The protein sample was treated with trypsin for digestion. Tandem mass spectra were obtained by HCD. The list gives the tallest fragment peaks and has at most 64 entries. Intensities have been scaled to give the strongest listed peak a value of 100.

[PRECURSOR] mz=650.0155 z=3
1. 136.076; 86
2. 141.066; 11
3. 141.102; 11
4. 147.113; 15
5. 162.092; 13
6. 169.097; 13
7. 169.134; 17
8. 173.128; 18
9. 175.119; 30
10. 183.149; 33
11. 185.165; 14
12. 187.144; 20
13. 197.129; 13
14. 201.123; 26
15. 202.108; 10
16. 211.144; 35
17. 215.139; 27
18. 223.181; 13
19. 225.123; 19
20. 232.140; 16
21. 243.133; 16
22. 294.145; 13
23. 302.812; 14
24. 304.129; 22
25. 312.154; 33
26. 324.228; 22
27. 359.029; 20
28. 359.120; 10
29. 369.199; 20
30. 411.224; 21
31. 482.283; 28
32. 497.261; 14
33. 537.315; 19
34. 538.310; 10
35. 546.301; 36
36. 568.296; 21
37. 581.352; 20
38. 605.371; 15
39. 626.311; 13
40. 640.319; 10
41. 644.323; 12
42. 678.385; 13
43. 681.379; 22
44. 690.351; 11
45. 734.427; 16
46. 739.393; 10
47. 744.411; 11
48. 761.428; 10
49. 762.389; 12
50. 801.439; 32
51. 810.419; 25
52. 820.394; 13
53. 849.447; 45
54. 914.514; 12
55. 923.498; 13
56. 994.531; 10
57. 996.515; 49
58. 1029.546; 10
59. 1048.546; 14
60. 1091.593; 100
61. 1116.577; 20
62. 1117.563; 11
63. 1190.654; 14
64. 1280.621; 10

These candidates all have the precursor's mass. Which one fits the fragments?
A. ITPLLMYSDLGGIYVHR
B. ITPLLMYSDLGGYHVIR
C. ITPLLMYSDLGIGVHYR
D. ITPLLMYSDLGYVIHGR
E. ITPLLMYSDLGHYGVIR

D. Matching b and y ions: 9 for A, 9 for B, 9 for C, 13 for D and 9 for E.

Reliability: 0.99
Identified fragments:
175.119: y1+
232.140: y2+
369.199: y3+
482.283: y4+
581.352: y5+
744.411: y6+
801.439: y7+
914.514: y8+
1029.546: y9+
1116.577: y10+
640.319: y11++
762.389: y13++
215.139: b2+
810.419: y14-NH3++
197.129: b2-H2O+
187.144: a2+
324.228: PLL internal
136.076: imm. Y